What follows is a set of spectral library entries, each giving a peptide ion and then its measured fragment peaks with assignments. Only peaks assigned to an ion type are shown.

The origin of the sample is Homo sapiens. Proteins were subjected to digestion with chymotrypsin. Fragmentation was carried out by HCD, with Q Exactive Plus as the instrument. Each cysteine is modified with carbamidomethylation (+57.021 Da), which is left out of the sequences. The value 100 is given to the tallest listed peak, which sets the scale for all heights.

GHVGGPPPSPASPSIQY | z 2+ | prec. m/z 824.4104
* 101.07,14% (Q immonium)
* 110.07,12% (H immonium)
* 136.08,16% (Y immonium)
* 167.08,13% (int(PS-H2O))
* 182.08,27% (y1)
* 185.09,21% (int(PS))
* 195.09,19% (b2)
* 242.15,25% (int(IQ))
* 256.13,16% (int(SPA))
* 280.16,13% (int(PSI-H2O))
* 292.13,100% (y2-H2O)
* 293.11,80% (y2-NH3)
* 294.16,14% (b3)
* 298.18,11% (int(PSI))
* 310.14,55% (y2)
* 379.20,10% (int(PPPS))
* 408.19,17% (b5)
* 423.22,9% (y3)
* 426.23,36% (int(PSIQ))
* 505.25,15% (b6)
* 512.25,10% (b12-H2O++)
* 521.26,14% (b12++)
* 547.28,9% (int(PPPSPA))
* 590.28,9% (y5-NH3)
* 602.30,11% (b7)
* 604.30,22% (b14-H2O++)
* 607.31,41% (y5)
* 613.30,17% (b14++)
* 660.84,15% (b15-H2O++)
* 694.33,10% (y6)
* 725.36,10% (b16-NH3++)
* 768.38,29% (b9-H2O)
* 786.39,63% (b9)
* 862.43,19% (y8)
* 954.47,38% (b11)
* 1023.50,38% (b12-H2O)
* 1041.51,82% (b12)
* 1207.59,20% (b14-H2O)
* 1225.59,17% (b14)
* 1240.61,10% (y12)
* 1310.68,19% (a15)
* 1320.67,19% (b15-H2O)
* 1338.68,44% (b15)
Probability correct: 99%

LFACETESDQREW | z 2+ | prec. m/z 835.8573
* 101.07,5% (Q immonium)
* 120.08,63% (F immonium)
* 133.04,12% (C(cam) immonium)
* 159.09,6% (W immonium)
* 204.08,8% (int(AC-CO))
* 205.10,7% (y1)
* 219.11,4% (int(FA))
* 232.07,25% (int(AC))
* 233.16,100% (a2)
* 261.16,86% (b2)
* 262.09,5% (int(CE-CO))
* 290.08,15% (int(CE))
* 316.13,9% (y2-H2O)
* 332.20,24% (b3)
* 361.12,9% (int(ACE))
* 373.12,4% (int(CET-H2O))
* 379.15,7% (int(FAC))
* 391.13,8% (int(CET))
* 490.24,15% (y3)
* 600.29,6% (y4-H2O)
* 601.27,7% (y4-NH3)
* 618.30,56% (y4)
* 621.27,5% (b5)
* 661.25,8% (y10-H2O++)
* 670.26,5% (y10++)
* 733.32,16% (y5)
* 820.36,45% (y6)
* 931.38,4% (y7-H2O)
* 949.40,37% (y7)
* 1050.45,68% (y8)
* 1161.48,12% (y9-H2O)
* 1179.49,43% (y9)
* 1339.52,39% (y10)
* 1410.56,65% (y11)
Probability correct: 99%

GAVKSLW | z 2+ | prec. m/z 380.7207
* 101.07,100% (a2)
* 129.07,51% (b2)
* 143.12,13% (int(AV-CO))
* 159.09,66% (W immonium)
* 171.11,7% (int(AV))
* 173.13,9% (int(SL-CO))
* 183.11,7% (int(SL-H2O))
* 187.09,6% (y1-H2O)
* 198.12,3% (int(KS-H2O))
* 201.12,13% (int(SL))
* 205.10,78% (y1)
* 216.13,3% (int(KS))
* 228.13,7% (b3)
* 228.17,33% (int(VK))
* 297.19,5% (int(VKS-H2O))
* 311.21,9% (int(KSL-H2O))
* 315.20,13% (int(VKS))
* 316.69,4% (y5++)
* 318.18,11% (y2)
* 329.22,12% (int(KSL))
* 339.20,11% (b4-NH3)
* 356.23,11% (b4)
* 405.21,3% (y3)
* 425.25,12% (b5-H2O)
* 428.29,17% (int(VKSL))
* 443.26,18% (b5)
* 515.30,10% (y4-H2O)
* 528.35,11% (a6)
* 533.31,64% (y4)
* 538.33,18% (b6-H2O)
* 556.35,20% (b6)
* 614.36,4% (y5-H2O)
* 632.38,51% (y5)
Probability correct: 99%